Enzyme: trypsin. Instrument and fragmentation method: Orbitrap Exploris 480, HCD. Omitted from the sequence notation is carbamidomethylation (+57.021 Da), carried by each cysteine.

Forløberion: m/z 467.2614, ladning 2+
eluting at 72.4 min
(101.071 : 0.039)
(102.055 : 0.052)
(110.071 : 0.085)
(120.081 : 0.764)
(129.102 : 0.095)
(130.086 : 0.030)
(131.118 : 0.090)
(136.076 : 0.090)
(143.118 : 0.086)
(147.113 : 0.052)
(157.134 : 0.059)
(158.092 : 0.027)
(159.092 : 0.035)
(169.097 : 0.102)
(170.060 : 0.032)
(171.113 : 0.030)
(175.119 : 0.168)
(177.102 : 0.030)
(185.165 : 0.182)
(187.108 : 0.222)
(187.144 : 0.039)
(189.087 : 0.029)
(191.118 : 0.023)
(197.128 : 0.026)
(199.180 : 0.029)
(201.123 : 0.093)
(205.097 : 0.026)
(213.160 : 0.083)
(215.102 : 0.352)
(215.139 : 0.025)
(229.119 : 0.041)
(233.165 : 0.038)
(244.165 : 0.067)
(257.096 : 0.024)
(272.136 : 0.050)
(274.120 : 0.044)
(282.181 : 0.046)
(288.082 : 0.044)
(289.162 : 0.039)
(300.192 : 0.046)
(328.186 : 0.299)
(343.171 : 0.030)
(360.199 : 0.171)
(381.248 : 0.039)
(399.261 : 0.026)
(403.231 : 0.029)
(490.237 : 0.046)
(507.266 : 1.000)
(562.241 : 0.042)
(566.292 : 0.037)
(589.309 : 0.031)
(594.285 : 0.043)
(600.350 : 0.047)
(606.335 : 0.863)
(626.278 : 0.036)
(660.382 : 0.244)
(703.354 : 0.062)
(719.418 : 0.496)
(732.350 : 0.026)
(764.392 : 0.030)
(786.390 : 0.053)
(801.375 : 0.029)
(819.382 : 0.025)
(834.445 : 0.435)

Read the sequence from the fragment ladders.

The 2+ precursor at m/z 467.2614 corresponds to a neutral mass of 932.508 Da.

y series, C-terminal end first, starting from the mass of water plus a proton (19.018):
y1 175.119: +156.101 = R
y2 289.162: +114.043 = N
y3 360.199: +71.037 = A
y4 507.266: +147.067 = F
y5 606.335: +99.069 = V
y6 719.418: +113.083 = L/I
y7 834.445: +115.027 = D
Last y ion to MH+: 99.07 = V

From the N-terminus, the b series, with one proton (1.007) as its origin:
b2 215.102: +214.095 = tentatively D + V, order unknown
b3 328.186: +113.084 = L/I

The sequence assigned to this spectrum is VDIVFANR, and its computed mass is 932.508 Da. The steps do not tell L from I, so the letters chosen there are not shown by the ladders.

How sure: 0.99
Peak identities: 175.119: y1, 289.162: y2, 360.199: y3, 507.266: y4, 606.335: y5, 719.418: y6, 834.445: y7, 215.102: b2, 328.186: b3, 158.092: y1-NH3, 272.136: y2-NH3, 343.171: y3-NH3, 490.237: y4-NH3, 589.309: y5-NH3, 187.108: a2, 300.192: a3, 185.165: internal IV-CO, 201.123: internal DI-CO, 213.160: internal IV, 229.119: internal DI, 120.081: immonium F